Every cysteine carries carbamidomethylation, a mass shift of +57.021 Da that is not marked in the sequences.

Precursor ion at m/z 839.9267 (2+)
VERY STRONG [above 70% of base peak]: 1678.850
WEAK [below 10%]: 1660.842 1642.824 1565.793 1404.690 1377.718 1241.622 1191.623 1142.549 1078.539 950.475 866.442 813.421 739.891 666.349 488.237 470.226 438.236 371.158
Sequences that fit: {"(+42.01)-ASTSVLQHFEVYQK": 0.99}
Error: +1.6 ppm
Intensity explained: 96%
Backbone bonds with an ion: 11 of 13
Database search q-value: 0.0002
Precursor neutral mass: 1677.839 Da
Residues the ladder does not order: S4-V5, Q13-K14
Annotated peaks:
b4-H2O	371.158
y3	438.236
b5-H2O	470.226
b5	488.237
y5	666.349
y12^2	739.891
y6	813.421
b8	866.442
y7	950.475
y8	1078.539
b10	1142.549
y9	1191.623
b11	1241.622
y11	1377.718
b12	1404.690
y13	1565.793
prec	1678.850

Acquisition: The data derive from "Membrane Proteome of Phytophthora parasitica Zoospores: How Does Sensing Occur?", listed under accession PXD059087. The sample was obtained from Phytophthora nicotianae. Experimental condition: material: zoospore flagella membrane fraction; time: zoospore stage; medium: V8 liquid medium, then 2% water agar for 7 days, zoospores released in water; extract: membrane-enriched (Mem-PER), SDS-PAGE gel band in-gel tryptic digest. Proteolysis: trypsin. These spectra were measured on timsTOF Pro.